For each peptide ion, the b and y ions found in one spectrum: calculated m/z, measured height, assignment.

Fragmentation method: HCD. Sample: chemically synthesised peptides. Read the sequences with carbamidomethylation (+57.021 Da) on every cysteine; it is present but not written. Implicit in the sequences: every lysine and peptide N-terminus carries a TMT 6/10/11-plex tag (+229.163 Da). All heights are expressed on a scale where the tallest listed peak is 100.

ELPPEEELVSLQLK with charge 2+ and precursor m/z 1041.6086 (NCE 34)
| 359.213 | 65 | b1;
| 376.276 | 28 | y1;
| 472.297 | 100 | b2;
| 489.360 | 20 | y2;
| 569.350 | 14 | b3;
| 617.418 | 16 | y3;
| 730.502 | 8 | y4;
| 795.445 | 7 | b5;
| 805.964 | 59 | y12^2;
| 817.534 | 24 | y5;
| 916.603 | 10 | y6;
| 924.488 | 6 | b6;
| 1029.687 | 6 | y7;
| 1053.530 | 9 | b7;
| 1158.729 | 6 | y8;
| 1166.614 | 6 | b8;
| 1265.683 | 8 | b9;
| 1287.772 | 5 | y9;
| 1352.715 | 3 | b10;
| 1513.867 | 13 | y11;
| 1593.857 | 4 | b12;
| 1610.920 | 34 | y12;
| 1724.004 | 5 | y13

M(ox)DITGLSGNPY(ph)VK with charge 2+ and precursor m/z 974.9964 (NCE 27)
| 376.276 | 73 | y1;
| 377.206 | 15 | b1;
| 475.344 | 13 | y2;
| 492.233 | 38 | b2;
| 605.317 | 25 | b3;
| 706.364 | 19 | b4;
| 718.374 | 2 | y3;
| 763.386 | 7 | b5;
| 815.427 | 100 | y4;
| 876.470 | 27 | b6;
| 929.469 | 13 | y5;
| 963.502 | 16 | b7;
| 986.491 | 23 | y6;
| 1020.523 | 6 | b8;
| 1073.523 | 28 | y7;
| 1134.566 | 44 | b9;
| 1186.607 | 4 | y8;
| 1243.629 | 14 | y9;
| 1344.676 | 14 | y10;
| 1457.760 | 16 | y11;
| 1474.649 | 3 | b11;
| 1572.787 | 5 | y12;
| 1573.717 | 12 | b12

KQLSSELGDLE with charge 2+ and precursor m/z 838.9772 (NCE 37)
| 148.060 | 11 | y1;
| 261.145 | 16 | y2;
| 501.821 | 26 | b5^2;
| 546.277 | 1 | y5;
| 566.342 | 92 | b6^2;
| 587.428 | 13 | b1;
| 622.884 | 20 | b7^2;
| 651.395 | 15 | b8^2;
| 708.909 | 100 | b9^2;
| 715.487 | 8 | b2;
| 765.451 | 4 | b10^2;
| 828.571 | 5 | b3;
| 915.603 | 4 | b4;
| 1002.635 | 3 | b5;
| 1131.677 | 8 | b6;
| 1244.761 | 2 | b7;
| 1416.810 | 3 | b9

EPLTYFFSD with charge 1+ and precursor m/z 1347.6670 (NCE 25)
| 359.213 | 91 | b1;
| 456.266 | 15 | b2;
| 569.350 | 50 | b3;
| 670.397 | 60 | b4;
| 833.461 | 99 | b5;
| 980.529 | 100 | b6;
| 989.461 | 83 | y8;
| 1127.597 | 79 | b7;
| 1214.630 | 48 | b8

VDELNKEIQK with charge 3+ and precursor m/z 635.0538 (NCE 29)
| 329.239 | 17 | b1;
| 376.276 | 15 | y1;
| 444.266 | 59 | b2;
| 504.334 | 14 | y2;
| 552.363 | 10 | y5^2;
| 573.308 | 14 | b3;
| 579.350 | 15 | b6^2;
| 609.385 | 16 | y6^2;
| 617.418 | 37 | y3;
| 643.871 | 81 | b7^2;
| 665.927 | 19 | y7^2;
| 700.414 | 41 | b8^2;
| 730.448 | 100 | y8^2;
| 764.443 | 17 | b9^2;
| 787.961 | 60 | y9^2